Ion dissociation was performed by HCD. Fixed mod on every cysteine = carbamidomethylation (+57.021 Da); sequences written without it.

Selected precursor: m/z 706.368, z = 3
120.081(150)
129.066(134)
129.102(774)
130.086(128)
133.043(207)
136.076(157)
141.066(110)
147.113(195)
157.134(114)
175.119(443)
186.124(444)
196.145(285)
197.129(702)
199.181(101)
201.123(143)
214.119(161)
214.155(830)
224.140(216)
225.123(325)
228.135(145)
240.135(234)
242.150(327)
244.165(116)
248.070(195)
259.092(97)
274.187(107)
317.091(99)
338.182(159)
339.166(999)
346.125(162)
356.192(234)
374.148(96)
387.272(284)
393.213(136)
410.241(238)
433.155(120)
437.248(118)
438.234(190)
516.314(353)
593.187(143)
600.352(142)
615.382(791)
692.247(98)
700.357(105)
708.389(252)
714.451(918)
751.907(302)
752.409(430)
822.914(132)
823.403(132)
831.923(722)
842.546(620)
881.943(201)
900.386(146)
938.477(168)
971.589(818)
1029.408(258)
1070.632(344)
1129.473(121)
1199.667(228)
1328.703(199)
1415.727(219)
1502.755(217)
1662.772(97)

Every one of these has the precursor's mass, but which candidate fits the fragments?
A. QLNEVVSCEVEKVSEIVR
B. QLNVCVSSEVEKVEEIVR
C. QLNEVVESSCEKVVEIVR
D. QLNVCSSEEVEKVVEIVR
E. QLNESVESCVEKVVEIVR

Best fit: D
b and y ions that find a matching peak: 7 for A, 9 for B, 11 for C, 15 for D and 11 for E.

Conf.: very high, 99%
Peak identities: 175.119 [y1], 274.187 [y2], 387.272 [y3], 516.314 [y4], 615.382 [y5], 714.451 [y6], 842.546 [y7], 971.589 [y8], 600.352 [y10^2], 708.389 [y12^2], 751.907 [y13^2], 831.923 [y14^2], 938.477 [y16^2], 242.150 [b2], 356.192 [b3], 822.914 [y14-18^2], 823.403 [y14-17^2], 224.140 [b2-18], 225.123 [b2-17], 338.182 [b3-18], 339.166 [b3-17], 437.248 [b4-18], 438.234 [b4-17], 900.386 [b8-18], 1129.473 [b10-17], 214.155 [a2], 186.124 [internal NV-28], 214.119 [internal NV], 228.135 [internal LN], 248.070 [internal CS], 259.092 [internal EE], 346.125 [internal SEE], 374.148 [internal NVC], 433.155 [internal SSEE], 133.043 [C(cam) immonium], 752.409 [y13^2 M+1]